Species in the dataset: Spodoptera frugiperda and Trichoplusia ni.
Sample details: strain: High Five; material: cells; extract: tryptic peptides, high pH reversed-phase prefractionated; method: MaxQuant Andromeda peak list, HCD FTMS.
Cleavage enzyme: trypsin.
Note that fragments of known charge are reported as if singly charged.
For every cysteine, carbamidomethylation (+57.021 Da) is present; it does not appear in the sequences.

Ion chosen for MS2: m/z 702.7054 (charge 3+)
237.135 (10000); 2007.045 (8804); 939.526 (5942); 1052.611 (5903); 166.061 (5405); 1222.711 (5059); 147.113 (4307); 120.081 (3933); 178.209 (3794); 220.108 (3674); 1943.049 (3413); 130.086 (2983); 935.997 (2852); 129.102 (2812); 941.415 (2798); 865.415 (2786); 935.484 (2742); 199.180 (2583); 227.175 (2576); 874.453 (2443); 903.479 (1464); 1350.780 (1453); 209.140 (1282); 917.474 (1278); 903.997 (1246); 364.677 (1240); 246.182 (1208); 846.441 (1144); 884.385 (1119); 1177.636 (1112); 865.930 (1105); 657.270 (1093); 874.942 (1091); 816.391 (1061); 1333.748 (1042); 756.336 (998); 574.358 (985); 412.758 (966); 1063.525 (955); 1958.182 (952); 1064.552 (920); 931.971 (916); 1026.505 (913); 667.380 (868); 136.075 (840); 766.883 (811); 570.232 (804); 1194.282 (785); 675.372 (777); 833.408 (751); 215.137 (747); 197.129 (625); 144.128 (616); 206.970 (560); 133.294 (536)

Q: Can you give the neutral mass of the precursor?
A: That works out to 2105.094 Da: (m/z − 1.00728) × 3.

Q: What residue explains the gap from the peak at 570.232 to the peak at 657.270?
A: The observed gap, 87.038, agrees with the residue mass of serine (S), 87.032.

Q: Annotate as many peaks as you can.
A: {"237.135": "b2", "2007.045": "y18", "939.526": "y8", "1052.611": "y9", "1222.711": "y11", "147.113": "y1", "1943.049": "y18-CH4SO", "130.086": "y1-NH3", "129.102": "y1-H2O", "941.415": "b9", "865.415": "b16-H2O++", "935.484": "y17++", "199.180": "internal-LI-CO", "227.175": "internal-LI", "1350.780": "y12", "209.140": "a2", "246.182": "y2", "884.385": "b8", "657.270": "b6", "1333.748": "y12-NH3", "756.336": "b7", "574.358": "y5", "412.758": "y7++", "667.380": "y12-NH3++", "766.883": "b14++", "570.232": "b5"}

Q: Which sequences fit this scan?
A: VHGEM(ox)SVQGLIDHLNTLVK [99%]

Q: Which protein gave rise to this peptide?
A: threonine--tRNA ligase (LOC113502506, A0A7E5WGS5, Trichoplusia ni), residues 700 to 718.

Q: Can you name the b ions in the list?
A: b2, b5, b6, b7, b8, b9 and b14.

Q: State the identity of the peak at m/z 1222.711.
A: m/z 1222.711 corresponds to y11, i.e. the last 11 residues (GLIDHLNTLVK), charge 1+.